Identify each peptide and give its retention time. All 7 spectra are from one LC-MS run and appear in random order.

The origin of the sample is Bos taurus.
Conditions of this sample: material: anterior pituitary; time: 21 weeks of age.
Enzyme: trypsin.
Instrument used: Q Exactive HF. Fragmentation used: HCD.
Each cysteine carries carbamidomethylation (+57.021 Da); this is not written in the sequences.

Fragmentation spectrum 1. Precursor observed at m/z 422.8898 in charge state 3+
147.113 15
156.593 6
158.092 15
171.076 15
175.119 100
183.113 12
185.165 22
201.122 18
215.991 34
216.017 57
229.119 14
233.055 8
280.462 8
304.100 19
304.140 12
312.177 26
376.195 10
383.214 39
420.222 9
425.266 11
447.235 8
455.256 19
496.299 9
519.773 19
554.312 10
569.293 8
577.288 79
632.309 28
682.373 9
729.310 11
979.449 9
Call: IDEARQELHR
Certainty: firm, 99%
Annotation:
- 175.119: y(1)
- 577.288: y(9)^2
- 312.177: y(2)
- 519.773: y(8)^2
- 455.256: y(7)^2
- 201.122: a(2)
- 158.092: y(1)-NH3
- 229.119: b(2)
- 425.266: y(3)
- 554.312: y(4)
- 682.373: y(5)
- 156.593: y(2)^2
Eluted at 13.7 min

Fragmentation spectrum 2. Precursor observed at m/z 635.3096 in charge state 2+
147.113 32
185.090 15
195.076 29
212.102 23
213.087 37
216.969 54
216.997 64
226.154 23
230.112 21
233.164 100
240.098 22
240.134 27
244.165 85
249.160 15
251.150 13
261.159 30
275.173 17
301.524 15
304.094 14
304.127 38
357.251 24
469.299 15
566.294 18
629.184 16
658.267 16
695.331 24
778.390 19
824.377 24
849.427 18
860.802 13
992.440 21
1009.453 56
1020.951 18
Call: FLNAEEYQQK
Certainty: firm, 99%
Annotation:
- 233.164: a(2)
- 1009.453: y(8)
- 147.113: y(1)
- 261.159: b(2)
- 695.331: y(5)
- 824.377: y(6)
- 992.440: y(8)-NH3
- 566.294: y(4)
- 275.173: y(2)
Eluted at 29.5 min

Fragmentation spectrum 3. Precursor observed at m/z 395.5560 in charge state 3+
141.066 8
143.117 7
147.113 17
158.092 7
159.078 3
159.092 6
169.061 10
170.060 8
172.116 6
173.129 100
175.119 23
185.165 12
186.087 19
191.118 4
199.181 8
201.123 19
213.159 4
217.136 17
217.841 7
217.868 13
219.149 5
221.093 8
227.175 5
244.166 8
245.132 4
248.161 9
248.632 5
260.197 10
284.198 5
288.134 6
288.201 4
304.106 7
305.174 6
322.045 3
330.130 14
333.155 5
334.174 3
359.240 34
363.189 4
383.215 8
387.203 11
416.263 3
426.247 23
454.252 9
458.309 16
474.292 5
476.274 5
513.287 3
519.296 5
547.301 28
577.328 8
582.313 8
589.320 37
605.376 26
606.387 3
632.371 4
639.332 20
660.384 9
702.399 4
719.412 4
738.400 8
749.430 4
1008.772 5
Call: YGLLVGGAAAHR
Certainty: firm, 99%
Annotation:
- 426.247: y(9)^2
- 175.119: y(1)
- 639.332: y(7)
- 454.252: y(4)
- 383.215: y(3)
- 738.400: y(8)
- 221.093: b(2)
- 582.313: y(6)
- 158.092: y(1)-NH3
- 334.174: b(3)
Eluted at 34.1 min

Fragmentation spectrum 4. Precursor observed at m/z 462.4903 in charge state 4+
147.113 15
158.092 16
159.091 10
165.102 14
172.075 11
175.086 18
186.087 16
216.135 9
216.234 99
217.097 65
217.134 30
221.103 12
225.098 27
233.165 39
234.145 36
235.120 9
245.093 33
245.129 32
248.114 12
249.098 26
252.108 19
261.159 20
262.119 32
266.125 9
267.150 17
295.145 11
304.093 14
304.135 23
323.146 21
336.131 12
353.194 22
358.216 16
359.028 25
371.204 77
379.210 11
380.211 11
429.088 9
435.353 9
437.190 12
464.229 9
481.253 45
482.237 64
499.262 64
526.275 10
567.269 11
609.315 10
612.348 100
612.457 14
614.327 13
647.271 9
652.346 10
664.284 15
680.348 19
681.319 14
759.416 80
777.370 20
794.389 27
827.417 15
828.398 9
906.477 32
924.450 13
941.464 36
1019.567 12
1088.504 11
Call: FNANHPFLFFIQHSK
Certainty: firm, 99%
Annotation:
- 612.348: y(5)
- 759.416: y(6)
- 371.204: y(3)
- 499.262: y(4)
- 482.237: y(4)-NH3
- 481.253: y(4)-H2O
- 233.165: FL-CO internal
- 941.464: b(8)
- 234.145: y(2)
- 245.093: b(2)-NH3
- 262.119: b(2)
- 245.129: PF internal
- 906.477: y(7)
- 217.134: PF-CO internal
- 225.098: HS internal
- 353.194: y(3)-H2O
- 323.146: ANH internal
- 261.159: FL internal
- 252.108: NH internal
- 267.150: FF-CO internal
- 158.092: NA-CO internal
- 186.087: NA internal
- 664.284: b(6)-NH3
- 147.113: y(1)
- 1019.567: y(8)
- 437.190: NANH internal
- 295.145: FF internal
- 380.211: y(6)^2
- 379.210: IQH internal
- 526.275: FIQH internal
- 652.346: PFLFF internal
- 235.120: HP internal
- 266.125: QH internal
- 216.135: y(2)-H2O
Eluted at 71.0 min

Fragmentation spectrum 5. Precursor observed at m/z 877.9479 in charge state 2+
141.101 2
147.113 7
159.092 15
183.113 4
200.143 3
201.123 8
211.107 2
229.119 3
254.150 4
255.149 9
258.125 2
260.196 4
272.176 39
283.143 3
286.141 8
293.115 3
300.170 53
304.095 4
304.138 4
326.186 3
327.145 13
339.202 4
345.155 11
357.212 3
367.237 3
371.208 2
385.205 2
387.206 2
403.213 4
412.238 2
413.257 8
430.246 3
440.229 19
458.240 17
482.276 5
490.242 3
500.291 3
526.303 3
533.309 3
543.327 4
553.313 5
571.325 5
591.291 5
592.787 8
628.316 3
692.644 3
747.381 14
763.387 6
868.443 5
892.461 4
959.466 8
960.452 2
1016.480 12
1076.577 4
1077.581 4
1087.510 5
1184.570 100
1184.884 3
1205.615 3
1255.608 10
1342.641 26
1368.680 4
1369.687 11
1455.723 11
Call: WLISAPAGPDGVTSPMR
Certainty: firm, 98%
Annotation:
- 1184.570: y(12)
- 300.170: b(2)
- 272.176: a(2)
- 1342.641: y(14)
- 159.092: imm W
- 747.381: y(7)
- 1016.480: y(10)
- 1455.723: y(15)
- 1255.608: y(13)
- 959.466: y(9)
- 413.257: b(3)
- 592.787: y(12)^2
- 201.123: IS internal
- 286.141: TSP internal
- 571.325: b(5)
- 482.276: b(4)-H2O
- 1087.510: y(11)
- 591.291: y(5)
- 553.313: b(5)-H2O
- 403.213: y(3)
- 183.113: IS-H2O internal
- 543.327: a(5)
- 628.316: y(13)^2
- 490.242: y(4)
- 500.291: b(4)
- 385.205: VTSP internal
Eluted at 74.3 min

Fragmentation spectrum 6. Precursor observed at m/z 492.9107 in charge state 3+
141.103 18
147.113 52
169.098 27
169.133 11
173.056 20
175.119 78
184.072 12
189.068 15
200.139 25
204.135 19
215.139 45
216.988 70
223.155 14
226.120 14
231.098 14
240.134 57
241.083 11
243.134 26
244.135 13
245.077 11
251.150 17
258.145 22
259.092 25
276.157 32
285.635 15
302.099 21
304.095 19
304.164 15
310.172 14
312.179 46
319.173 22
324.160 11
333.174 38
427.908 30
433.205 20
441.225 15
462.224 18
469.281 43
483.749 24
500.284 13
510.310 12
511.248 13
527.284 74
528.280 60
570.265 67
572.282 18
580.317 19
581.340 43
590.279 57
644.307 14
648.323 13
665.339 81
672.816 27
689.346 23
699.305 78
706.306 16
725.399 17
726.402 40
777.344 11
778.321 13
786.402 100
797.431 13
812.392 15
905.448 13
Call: ERLEHLEEEHR
Certainty: firm, 98%
Annotation:
- 665.339: b(5)
- 699.305: y(5)
- 175.119: y(1)
- 570.265: y(4)
- 528.280: b(4)
- 312.179: y(2)
- 333.174: b(5)^2
- 812.392: y(6)
- 285.635: y(4)^2
- 441.225: y(3)
- 511.248: b(4)-NH3
- 500.284: a(4)
Eluted at 14.0 min

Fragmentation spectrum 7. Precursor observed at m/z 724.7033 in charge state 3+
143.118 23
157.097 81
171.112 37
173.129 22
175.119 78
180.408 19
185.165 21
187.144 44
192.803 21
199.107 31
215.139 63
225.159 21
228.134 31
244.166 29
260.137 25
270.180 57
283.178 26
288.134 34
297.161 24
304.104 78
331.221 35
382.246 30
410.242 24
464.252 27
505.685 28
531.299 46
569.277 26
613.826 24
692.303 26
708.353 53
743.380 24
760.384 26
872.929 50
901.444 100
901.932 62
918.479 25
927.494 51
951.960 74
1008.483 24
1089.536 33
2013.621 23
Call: GVLTGPEYEALDALPDAERR
Certainty: firm, 99%
Annotation:
- 901.444: y(16)^2
- 157.097: b(2)
- 175.119: y(1)
- 951.960: y(17)^2
- 215.139: LT internal
- 270.180: b(3)
- 927.494: y(8)
- 872.929: y(15)^2
- 531.299: y(4)
- 187.144: LT-CO internal
- 331.221: y(2)
- 464.252: y(8)^2
- 743.380: y(6)
- 613.826: y(11)^2
- 410.242: b(5)-H2O
Eluted at 70.5 min